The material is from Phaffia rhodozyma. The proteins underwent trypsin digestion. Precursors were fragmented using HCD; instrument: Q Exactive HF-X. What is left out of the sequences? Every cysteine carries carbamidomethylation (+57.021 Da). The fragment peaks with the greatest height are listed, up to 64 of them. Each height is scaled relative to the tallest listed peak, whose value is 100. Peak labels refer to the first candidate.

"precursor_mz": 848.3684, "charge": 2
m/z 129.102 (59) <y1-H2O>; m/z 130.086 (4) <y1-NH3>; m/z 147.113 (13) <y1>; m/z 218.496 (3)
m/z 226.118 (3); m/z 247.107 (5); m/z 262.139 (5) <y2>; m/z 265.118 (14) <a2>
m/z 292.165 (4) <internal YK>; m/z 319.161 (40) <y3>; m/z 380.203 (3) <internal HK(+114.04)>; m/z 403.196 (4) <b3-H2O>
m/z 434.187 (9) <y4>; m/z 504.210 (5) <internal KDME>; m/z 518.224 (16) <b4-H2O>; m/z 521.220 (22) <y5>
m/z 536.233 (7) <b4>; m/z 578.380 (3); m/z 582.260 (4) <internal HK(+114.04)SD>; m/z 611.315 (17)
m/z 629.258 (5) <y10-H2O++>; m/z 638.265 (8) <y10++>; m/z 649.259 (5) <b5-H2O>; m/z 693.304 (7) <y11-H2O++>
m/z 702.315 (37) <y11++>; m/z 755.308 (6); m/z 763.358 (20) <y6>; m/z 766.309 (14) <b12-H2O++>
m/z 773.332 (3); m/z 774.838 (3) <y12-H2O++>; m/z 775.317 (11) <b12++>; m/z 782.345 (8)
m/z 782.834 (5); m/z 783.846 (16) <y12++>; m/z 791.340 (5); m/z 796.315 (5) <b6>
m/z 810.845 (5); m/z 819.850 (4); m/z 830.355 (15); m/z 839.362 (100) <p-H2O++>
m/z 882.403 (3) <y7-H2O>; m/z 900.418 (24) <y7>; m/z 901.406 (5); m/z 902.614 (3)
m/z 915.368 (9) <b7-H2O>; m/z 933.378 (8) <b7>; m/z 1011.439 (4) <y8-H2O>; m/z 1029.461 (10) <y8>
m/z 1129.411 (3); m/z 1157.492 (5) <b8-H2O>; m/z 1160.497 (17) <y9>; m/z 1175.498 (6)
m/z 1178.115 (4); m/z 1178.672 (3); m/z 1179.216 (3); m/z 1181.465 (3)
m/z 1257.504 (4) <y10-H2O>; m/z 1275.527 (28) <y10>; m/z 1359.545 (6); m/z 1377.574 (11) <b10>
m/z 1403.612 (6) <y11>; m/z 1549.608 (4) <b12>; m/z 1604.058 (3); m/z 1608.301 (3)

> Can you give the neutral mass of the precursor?
1694.722 Da. Working: subtract the proton mass 1.00728 from the m/z, then multiply by 2.

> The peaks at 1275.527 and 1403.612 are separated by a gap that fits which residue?
Spacing 128.085 -> lysine (K), residue mass 128.095.

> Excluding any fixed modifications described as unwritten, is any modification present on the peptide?
Yes, this peptide has a diglycine remnant of ubiquitin on K8.

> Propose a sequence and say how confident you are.
EYKDMEHK(+114.04)SDGDK
Confidence: 99%